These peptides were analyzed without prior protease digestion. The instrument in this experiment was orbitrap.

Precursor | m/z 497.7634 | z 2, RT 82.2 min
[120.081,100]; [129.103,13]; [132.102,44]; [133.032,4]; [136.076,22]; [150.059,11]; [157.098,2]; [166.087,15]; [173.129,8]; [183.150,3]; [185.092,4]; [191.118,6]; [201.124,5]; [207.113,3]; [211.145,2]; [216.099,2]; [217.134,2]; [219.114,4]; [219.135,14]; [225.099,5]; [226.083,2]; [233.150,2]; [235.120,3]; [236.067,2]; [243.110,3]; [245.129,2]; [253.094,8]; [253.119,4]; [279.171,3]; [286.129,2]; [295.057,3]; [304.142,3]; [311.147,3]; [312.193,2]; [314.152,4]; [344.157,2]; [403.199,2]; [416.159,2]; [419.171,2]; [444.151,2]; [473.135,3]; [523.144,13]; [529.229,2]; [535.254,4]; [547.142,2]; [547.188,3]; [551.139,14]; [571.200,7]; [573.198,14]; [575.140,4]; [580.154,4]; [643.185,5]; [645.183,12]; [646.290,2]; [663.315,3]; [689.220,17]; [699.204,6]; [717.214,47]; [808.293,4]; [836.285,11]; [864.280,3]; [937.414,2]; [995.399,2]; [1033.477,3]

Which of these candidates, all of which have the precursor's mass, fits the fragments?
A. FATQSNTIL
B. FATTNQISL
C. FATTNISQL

Result: B, FATTNQISL.

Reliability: very likely, 95%
Marked peaks: 132.10 (y1), 219.14 (y2), 219.11 (b2), 535.25 (b5), 663.32 (b6), 201.12 (y2-H2O), 403.20 (b4-H2O), 646.29 (b6-NH3), 191.12 (a2), 344.16 (int(TNQ)), 120.08 (immonium F)